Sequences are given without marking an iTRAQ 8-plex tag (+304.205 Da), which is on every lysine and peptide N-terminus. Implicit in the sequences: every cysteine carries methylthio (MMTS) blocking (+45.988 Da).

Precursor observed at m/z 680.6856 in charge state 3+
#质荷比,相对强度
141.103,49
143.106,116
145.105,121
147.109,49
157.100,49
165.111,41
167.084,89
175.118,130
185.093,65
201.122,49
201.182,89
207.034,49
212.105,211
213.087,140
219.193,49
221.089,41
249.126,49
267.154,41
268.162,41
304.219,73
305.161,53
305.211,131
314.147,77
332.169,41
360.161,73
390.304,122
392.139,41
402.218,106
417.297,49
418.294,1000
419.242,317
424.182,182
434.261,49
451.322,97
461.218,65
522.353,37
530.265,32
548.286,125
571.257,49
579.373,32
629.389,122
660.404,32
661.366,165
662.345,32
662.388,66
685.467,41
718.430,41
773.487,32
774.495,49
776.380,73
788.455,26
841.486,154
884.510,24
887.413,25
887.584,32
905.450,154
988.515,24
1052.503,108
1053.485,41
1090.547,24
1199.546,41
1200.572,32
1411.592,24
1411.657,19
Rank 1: IPNPDFFEDLEPFR [99%]
Elemental formula: C89[13C]7H138N21[15N]O27; Intensity explained: 58%; Backbone bonds with an ion: 10 of 13; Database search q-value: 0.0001; Protein's organism: Homo sapiens; Precursor neutral mass: 2039.035 Da; Stretches of unproven order: P2-N3, P4-D5, P12-F13
Fragment matches: 175.12 = y1, 185.09 = int(PD-28), 213.09 = int(PD), 305.16 = y2-17, 305.21 = cleaved tag, 390.30 = a1, 402.22 = y3-17, 418.29 = b1, 419.24 = y3, 424.18 = int(PNPD), 530.27 = y4-18, 548.29 = y4, 629.39 = b3, 661.37 = y5, 776.38 = y6, 841.49 = b5, 887.41 = y7-18, 905.45 = y7, 1052.50 = y8, 1411.66 = y11

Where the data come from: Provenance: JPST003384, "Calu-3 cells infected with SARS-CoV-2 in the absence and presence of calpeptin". Taxonomy: Homo sapiens. Experimental condition: strain: Calu-3; material: cells. The digest was prepared with trypsin. The mass spectrometer was TripleTOF 5600.